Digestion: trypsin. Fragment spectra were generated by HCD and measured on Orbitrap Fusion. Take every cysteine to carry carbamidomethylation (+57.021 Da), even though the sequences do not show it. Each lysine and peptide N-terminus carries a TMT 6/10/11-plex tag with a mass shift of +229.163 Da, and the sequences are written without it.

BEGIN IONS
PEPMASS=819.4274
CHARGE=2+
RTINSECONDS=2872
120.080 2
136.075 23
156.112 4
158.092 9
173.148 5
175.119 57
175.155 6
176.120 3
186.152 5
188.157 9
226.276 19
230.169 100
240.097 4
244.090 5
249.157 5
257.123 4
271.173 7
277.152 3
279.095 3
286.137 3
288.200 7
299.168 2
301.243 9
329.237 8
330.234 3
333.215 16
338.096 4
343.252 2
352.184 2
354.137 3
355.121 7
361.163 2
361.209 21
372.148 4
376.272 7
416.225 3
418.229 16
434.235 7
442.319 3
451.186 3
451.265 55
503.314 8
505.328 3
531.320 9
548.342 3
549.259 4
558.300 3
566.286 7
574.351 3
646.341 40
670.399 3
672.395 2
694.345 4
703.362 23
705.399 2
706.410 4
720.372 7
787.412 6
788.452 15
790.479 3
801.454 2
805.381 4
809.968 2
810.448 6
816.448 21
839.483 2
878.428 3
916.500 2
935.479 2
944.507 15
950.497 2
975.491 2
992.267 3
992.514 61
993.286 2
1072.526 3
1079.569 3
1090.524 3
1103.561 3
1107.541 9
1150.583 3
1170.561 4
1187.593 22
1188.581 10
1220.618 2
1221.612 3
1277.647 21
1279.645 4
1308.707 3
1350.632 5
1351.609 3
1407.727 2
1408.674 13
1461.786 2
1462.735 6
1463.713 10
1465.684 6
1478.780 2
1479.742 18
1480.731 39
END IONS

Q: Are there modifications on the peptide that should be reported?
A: No modifications to list.

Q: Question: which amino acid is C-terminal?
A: R, arginine.

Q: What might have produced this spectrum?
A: MGLDGLQQDYIR - 99%

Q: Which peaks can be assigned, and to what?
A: 230.169 whole tag | 992.514 y8 | 175.119 y1 | 451.265 y3 | 646.341 b4 | 703.362 b5 | 136.075 imm. Y | 1187.593 b9 | 361.209 b1 | 816.448 b6 | 1277.647 y11 | 418.229 b2 | 333.215 a1 | 944.507 b7 | 788.452 a6 | 1463.713 b11 | 531.320 b3 | 1107.541 y9 | 158.092 y1-NH3 | 503.314 a3 | 288.200 y2 | 434.235 y3-NH3 | 271.173 y2-NH3 | 566.286 y4 | 244.090 int QD | 249.157 int YI-CO | 1350.632 b10 | 372.148 int QQD | 805.381 y6-NH3 | 257.123 int QQ | 694.345 y5 | 1170.561 b9-NH3 | 549.259 y4-NH3 | 1090.524 y9-NH3 | 277.152 int YI | 279.095 int DY | 1221.612 y10 iso1 | 286.137 int GLD | 176.120 y1 iso1 | 935.479 y7 | 975.491 y8-NH3 | 1220.618 y10 | 299.168 int GLQ

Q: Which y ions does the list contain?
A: y1, y2, y3, y4, y5, y7, y8, y9, y10 and y11.

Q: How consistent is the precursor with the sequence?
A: Compared with the calculated m/z (819.4296), the error amounts to -2.6 ppm.

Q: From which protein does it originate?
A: Calcium-transporting ATPase type 2C member 1 (ATP2C1, P98194), residues 437 to 448.